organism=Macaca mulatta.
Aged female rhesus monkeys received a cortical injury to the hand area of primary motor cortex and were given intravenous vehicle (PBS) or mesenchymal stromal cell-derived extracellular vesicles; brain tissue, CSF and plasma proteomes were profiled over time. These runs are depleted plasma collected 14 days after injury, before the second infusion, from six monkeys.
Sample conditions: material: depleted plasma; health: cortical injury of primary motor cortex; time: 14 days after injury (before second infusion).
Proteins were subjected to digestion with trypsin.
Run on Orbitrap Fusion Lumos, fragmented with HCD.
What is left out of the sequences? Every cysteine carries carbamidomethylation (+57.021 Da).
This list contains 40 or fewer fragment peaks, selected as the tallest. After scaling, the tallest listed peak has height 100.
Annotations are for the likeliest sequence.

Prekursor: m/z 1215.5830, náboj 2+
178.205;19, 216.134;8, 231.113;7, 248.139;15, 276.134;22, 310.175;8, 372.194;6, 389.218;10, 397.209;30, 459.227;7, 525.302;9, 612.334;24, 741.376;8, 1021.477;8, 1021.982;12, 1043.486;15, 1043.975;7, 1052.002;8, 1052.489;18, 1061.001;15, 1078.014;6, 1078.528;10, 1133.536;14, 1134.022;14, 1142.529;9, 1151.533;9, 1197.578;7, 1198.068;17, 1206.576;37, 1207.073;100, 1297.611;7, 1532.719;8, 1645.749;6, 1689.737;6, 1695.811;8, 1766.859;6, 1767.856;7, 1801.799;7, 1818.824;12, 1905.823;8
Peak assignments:
ion	m/z
y2	310.175
y3	397.209
y4	525.302
y5	612.334
y6	741.376
y10	1133.536
y13	1532.719
y14	1695.811
y15	1766.859
y18²⁺	1021.477
y19²⁺	1078.014
y20²⁺	1151.533
b2	276.134
b3	389.218
b11	1297.611
b16	1818.824
b19²⁺	1061.001
b20²⁺	1142.529
b3-NH3	372.194
b4-NH3	459.227
b16-NH3	1801.799
b19-H2O²⁺	1052.002
b19-NH3²⁺	1052.489
b20-NH3²⁺	1134.022
a2	248.139
p-H2O²⁺	1206.576
p-NH3²⁺	1207.073
SK internal	216.134
y18²⁺ M+1	1021.982
y15 M+1	1767.856
Top hit: QFISSTAYNREGSTFESKSYK, very strong, 98%
Modified residues: none
Molecular formula: C107H160N28O37
Error: +0.6 ppm
Intensity explained: 81%
Cleavages seen: 13 of 20
Order not fixed by the main ion series: S4-T6, N9-E11, G12-F15